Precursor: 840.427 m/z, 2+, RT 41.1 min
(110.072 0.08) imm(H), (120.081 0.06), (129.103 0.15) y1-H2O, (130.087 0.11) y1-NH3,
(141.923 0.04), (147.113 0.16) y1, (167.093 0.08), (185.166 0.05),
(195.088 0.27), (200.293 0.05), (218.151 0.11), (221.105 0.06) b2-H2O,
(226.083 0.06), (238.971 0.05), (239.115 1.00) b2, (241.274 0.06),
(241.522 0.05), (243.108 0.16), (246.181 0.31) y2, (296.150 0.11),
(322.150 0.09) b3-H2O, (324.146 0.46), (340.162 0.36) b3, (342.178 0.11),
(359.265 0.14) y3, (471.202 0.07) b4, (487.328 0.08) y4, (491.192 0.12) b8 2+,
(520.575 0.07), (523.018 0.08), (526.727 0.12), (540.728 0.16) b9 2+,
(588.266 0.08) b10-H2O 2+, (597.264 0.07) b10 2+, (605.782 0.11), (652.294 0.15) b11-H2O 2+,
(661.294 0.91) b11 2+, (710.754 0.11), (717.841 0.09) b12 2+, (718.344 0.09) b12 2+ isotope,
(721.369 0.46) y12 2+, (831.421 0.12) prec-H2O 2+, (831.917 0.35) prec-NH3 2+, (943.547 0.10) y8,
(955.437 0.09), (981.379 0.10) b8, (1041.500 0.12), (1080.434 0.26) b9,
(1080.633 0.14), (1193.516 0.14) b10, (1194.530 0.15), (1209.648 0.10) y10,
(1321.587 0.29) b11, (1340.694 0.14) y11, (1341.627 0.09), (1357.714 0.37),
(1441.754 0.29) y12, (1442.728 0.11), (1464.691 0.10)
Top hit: THTMEHEDVIQIVK
Conf.: very high
Next best: nothing close
Elemental formula: C72H118N20O24S
Monoisotopic mass: 1678.8349 Da
Intensity explained: 66%
Protein's organism: Homo sapiens
Measured neutral mass: 1678.839 Da

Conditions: The biological material was derived from Homo sapiens. The peptide ions were fragmented by HCD.